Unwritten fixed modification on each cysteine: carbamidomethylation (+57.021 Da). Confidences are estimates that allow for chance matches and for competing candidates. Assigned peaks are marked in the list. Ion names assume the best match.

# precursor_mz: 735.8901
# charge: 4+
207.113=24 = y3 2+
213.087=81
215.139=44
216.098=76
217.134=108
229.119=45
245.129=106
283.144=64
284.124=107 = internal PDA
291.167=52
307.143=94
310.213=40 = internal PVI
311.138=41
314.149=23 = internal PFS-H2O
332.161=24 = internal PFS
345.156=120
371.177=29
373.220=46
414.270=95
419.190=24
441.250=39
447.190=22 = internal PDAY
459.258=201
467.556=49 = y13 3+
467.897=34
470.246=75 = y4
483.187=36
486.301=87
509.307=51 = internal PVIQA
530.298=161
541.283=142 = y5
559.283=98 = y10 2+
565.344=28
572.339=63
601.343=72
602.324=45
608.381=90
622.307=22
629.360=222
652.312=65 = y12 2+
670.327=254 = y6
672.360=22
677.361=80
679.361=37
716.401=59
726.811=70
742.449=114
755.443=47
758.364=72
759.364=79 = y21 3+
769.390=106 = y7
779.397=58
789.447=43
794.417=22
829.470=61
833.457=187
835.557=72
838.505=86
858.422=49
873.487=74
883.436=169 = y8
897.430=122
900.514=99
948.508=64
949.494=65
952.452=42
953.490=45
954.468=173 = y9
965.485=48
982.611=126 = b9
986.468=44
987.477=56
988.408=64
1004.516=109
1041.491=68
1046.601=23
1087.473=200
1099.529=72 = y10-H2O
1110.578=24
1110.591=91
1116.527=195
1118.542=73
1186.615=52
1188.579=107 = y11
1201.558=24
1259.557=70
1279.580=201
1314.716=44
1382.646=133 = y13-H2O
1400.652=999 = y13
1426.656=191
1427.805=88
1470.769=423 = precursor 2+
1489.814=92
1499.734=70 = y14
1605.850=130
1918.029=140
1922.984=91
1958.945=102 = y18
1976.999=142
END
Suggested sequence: VKPVIQAVFPFSQVPDAYANVEAGHTR
ID confidence: 99%
Modified residues: none | Theoretical neutral mass: 2939.5294 Da | Error: +0.7 ppm | Matched intensity: 37% | Protein match: Enoyl reductase (ER) domain-containing protein (NEMVEDRAFT_v1g128248, A7SQZ0) | Protein positions: 319-345 | Species: Nematostella vectensis | Observed mass: 2939.531 Da | Order not shown by the fragments: V1-Q6, A7-F9, P10-Q13, H25-R27

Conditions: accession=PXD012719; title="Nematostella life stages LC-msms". The sample analysed here came from Nematostella vectensis. Proteolysis: trypsin. Recorded on Q Exactive. Note that fragments of known charge are reported as if singly charged.